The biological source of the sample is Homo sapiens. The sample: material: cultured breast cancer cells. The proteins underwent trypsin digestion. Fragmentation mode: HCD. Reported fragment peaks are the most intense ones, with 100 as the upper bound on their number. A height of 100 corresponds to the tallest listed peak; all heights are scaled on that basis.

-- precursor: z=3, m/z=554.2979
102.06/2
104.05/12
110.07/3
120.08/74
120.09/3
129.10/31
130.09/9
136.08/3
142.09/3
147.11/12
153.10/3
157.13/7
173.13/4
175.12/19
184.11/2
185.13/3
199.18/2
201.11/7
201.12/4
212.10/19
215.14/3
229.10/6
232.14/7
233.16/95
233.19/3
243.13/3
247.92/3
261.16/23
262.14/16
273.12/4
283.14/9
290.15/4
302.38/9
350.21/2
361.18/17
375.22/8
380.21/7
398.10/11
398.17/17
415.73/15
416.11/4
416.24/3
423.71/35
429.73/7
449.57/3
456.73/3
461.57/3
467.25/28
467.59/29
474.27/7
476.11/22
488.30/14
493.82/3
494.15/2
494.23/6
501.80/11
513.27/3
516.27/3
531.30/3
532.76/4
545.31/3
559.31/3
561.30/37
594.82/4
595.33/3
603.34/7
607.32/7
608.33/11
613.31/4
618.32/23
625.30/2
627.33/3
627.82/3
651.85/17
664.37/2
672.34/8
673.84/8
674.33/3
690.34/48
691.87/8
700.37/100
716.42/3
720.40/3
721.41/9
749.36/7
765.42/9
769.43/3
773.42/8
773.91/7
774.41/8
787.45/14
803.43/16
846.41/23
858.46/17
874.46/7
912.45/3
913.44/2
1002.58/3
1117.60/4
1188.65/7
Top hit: LFPNADSKALDLLDK picked at isotope +1 (probable, 85%) / something unlisted (outside chance, 15%)
Modifications: none | Formula: C75H122N18O24 | Calculated mass: 1658.8879 Da | Intensity explained: 50% | Bonds covered: 13 of 14 | Protein match: Mitogen-activated protein kinase 1 (MAPK1, P28482) | Location: 278-292 | Residues the ladder does not order: S7-K8
What each peak is: 147.11 [y1], 262.14 [y2], 375.22 [y3], 488.30 [y4], 603.34 [y5], 716.42 [y6], 787.45 [y7], 1002.58 [y9], 501.80 [y9^2], 1117.60 [y10], 559.31 [y10^2], 1188.65 [y11], 594.82 [y11^2], 651.85 [y12^2], 700.37 [y13^2], 467.25 [y13^3], 773.91 [y14^2], 261.16 [b2], 129.10 [y1-18], 130.09 [y1-17], 769.43 [y7-18], 691.87 [y13-17^2], 233.16 [a2], 283.14 [internal PNA], 398.17 [internal PNAD], 120.08 [imm(F)], 467.59 [y13^3 iso1], 774.41 [y14^2 iso1]